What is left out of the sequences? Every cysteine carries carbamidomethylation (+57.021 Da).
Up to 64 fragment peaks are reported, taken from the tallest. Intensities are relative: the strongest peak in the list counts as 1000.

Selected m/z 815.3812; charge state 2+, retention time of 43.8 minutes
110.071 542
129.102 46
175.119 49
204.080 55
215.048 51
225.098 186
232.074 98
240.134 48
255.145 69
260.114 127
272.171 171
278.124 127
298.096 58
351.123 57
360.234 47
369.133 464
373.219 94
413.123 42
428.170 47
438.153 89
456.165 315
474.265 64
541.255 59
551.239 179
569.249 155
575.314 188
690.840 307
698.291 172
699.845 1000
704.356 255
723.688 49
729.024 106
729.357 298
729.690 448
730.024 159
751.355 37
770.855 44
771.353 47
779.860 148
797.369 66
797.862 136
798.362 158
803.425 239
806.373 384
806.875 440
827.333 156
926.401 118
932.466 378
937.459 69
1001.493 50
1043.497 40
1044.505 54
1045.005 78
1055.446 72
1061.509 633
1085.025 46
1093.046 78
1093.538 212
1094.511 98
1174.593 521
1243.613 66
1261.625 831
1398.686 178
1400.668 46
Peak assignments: 175.119 = y1 +R, 272.171 = y2 +P, 373.219 = y3 +T, 474.265 = y4 +T, 575.314 = y5 +T, 704.356 = y6 +E, 803.425 = y7 +V, 932.466 = y8 +E, 1061.509 = y9 +E, 1174.593 = y10 +L, 1261.625 = y11 +S, 1398.686 = y12 +H, 699.845 = y12++, 779.860 = y13++ +C, 232.074 = b2 +AC, 369.133 = b3 +H, 456.165 = b4 +S, 569.249 = b5 +L, 698.291 = b6 +E, 827.333 = b7 +E, 926.401 = b8 +V, 1055.446 = b9 +E, 255.145 = y2-NH3, 1043.497 = y9-H2O, 1243.613 = y11-H2O, 690.840 = y12-H2O++, 770.855 = y13-H2O++, 771.353 = y13-NH3++, 351.123 = b3-H2O, 438.153 = b4-H2O, 551.239 = b5-H2O, 204.080 = a2, 428.170 = a4, 541.255 = a5, 806.373 = precursor-H2O++, 225.098 = HS internal, 298.096 = CH internal, 110.071 = immonium H, 806.875 = precursor-H2O++ iso1
Sequence: ACHSLEEVETTTPR - 99%
Mods: only the fixed ones
Formula: C66H108N20O26S
Intensity explained: 77%
Backbone bonds with an ion: 13 of 13
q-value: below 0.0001

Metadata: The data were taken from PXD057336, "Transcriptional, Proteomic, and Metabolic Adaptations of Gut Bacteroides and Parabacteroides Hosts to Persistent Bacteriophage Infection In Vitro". The peptides result from digestion with trypsin. Recorded with HCD fragmentation (instrument: Orbitrap Exploris 480).